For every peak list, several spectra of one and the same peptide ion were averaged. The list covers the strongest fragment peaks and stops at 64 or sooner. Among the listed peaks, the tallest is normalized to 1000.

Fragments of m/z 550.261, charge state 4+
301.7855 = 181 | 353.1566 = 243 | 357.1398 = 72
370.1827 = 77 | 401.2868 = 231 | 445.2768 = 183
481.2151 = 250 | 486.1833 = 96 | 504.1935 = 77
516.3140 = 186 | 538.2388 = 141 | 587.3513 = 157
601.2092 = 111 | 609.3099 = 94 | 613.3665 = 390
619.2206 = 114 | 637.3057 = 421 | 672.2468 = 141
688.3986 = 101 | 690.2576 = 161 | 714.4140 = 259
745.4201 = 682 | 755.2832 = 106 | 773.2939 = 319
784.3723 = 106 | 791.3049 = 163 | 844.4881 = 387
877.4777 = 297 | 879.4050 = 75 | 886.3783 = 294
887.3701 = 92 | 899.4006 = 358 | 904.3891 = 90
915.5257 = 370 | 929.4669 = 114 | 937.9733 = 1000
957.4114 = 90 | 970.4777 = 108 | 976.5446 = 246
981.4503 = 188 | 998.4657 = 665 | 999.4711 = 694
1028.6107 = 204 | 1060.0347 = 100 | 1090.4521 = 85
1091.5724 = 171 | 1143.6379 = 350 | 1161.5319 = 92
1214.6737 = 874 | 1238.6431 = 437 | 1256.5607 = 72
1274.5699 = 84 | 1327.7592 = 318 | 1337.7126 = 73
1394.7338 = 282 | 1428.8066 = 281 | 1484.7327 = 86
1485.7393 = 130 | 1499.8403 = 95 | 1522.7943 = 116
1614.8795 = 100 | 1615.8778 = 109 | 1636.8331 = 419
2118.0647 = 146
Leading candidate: SGETEDAT(+79.97)IADLAVGTAAGQIK
Reliability: highly likely, 95%
Share of listed intensity explained: 37% | Cleavages seen: 14 of 21 | Source protein: Enolase (eno, P0A6P9)
Assigned peaks: 357.1398: b4-H2O; 445.2768: y4; 486.1833: b5-H2O; 504.1935: b5; 516.3140: y5; 587.3513: y6; 601.2092: b6-H2O; 619.2206: b6; 672.2468: b7-H2O; 688.3986: y7; 690.2576: b7; 745.4201: y8; 773.2939: b8-H3PO4; 844.4881: y9; 886.3783: b9-H3PO4; 887.3701: b9-H3PO4 13C; 915.5257: y10; 957.4114: b10-H3PO4; 1028.6107: y11; 1143.6379: y12; 1214.6737: y13; 1256.5607: b13-H3PO4; 1327.7592: y14

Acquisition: Organism(s): Escherichia coli. The peptide ions were fragmented by HCD.